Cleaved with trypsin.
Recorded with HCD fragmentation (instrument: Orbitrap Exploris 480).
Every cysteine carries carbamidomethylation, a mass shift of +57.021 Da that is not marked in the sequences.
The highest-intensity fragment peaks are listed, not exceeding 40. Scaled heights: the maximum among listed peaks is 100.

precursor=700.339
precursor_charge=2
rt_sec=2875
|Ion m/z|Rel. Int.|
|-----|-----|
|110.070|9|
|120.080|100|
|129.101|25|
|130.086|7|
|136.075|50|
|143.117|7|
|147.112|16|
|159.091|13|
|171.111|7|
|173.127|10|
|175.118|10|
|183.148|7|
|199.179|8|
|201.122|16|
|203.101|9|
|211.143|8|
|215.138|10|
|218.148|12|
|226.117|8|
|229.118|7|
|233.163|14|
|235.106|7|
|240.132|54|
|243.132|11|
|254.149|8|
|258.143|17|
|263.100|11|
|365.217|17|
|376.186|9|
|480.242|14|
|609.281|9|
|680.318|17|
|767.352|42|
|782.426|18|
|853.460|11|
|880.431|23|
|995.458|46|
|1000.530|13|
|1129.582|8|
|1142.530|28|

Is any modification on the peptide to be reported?
No, nothing to report.

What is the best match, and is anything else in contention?
GSLFDLSAEDFAK
P(correct): 99%

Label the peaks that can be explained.
y1	147.112
y2	218.148
y3	365.217
y4	480.242
y5	609.281
y6	680.318
y7	767.352
y8	880.431
y9	995.458
y10	1142.530
b3	258.143
y1-H2O	129.101
y1-NH3	130.086
y2-NH3	201.122
b3-H2O	240.132
internal DL	229.118
internal FD-CO	235.106
internal FD	263.100
internal LFD	376.186
imm(F)	120.080

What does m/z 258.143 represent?
m/z 258.143 is identified as b3, representing the first 3 residues (GSL), charge 1+.

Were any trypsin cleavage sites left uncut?
Zero.

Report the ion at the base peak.
The identity of the m/z 120.080 peak is imm(F): the immonium ion of phenylalanine.